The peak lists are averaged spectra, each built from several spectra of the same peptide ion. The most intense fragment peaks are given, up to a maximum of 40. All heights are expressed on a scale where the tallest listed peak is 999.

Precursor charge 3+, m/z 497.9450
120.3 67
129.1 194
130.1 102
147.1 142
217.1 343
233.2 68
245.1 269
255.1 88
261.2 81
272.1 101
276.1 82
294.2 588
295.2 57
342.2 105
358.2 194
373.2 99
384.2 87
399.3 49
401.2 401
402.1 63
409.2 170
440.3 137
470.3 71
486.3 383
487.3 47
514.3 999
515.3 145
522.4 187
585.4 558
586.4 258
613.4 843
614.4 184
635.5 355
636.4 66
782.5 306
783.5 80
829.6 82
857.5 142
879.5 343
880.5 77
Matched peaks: 514.3 b4, 613.4 b5, 294.2 y2, 585.4 a5, 401.2 b3, 635.5 y5, 879.5 y7, 782.5 y6, 129.1 y1-H2O, 522.4 y4, 614.4 b5 isotope, 409.2 y3, 515.3 b4 isotope, 147.1 y1, 857.5 b7, 440.3 y7^2+, 272.1 b2, 373.2 a3, 255.1 b2-NH3, 384.2 b3-NH3, 276.1 y2-H2O, 783.5 y6 isotope, 880.5 y7 isotope, 120.3 Imm-F, 636.4 y5 isotope, 402.1 b3 isotope
Peptide call: DRELVPFLLDFK, high
Calculated monoisotopic mass: 1490.8133 Da

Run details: The sample is from Zea mays. Fragmentation | HCD. The fragment scans are low resolution (about ±0.5 m/z).